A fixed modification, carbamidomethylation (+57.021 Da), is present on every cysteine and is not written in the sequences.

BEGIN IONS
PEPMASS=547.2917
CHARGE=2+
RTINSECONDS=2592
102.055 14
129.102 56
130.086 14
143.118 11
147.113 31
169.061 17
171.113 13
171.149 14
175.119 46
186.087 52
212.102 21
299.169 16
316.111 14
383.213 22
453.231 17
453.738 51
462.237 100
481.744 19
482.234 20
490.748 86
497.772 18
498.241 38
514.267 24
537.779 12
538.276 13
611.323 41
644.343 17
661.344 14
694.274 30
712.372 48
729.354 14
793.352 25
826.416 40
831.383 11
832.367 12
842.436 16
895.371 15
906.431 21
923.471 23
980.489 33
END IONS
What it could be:
* IGPNTLDAHR: 0.99
Modifications: none
Monoisotopic mass: 1092.5676 Da
Precursor error: +1.1 ppm
Matched intensity: 53%
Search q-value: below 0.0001
Order not shown by the fragments: A8-H9
What each peak is: y1 175.119 | y3 383.213 | y4 498.241 | y5 611.323 | y6 712.372 | y7 826.416 | y8 923.471 | y8(2+) 462.237 | y9 980.489 | y9(2+) 490.748 | b2 171.113 | y8-H2O(2+) 453.231 | y9-H2O(2+) 481.744 | y9-NH3(2+) 482.234 | a2 143.118 | int(PN) 212.102

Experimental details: Peptides were produced with trypsin as the protease. Spectra were recorded on Orbitrap Exploris 480 using HCD fragmentation.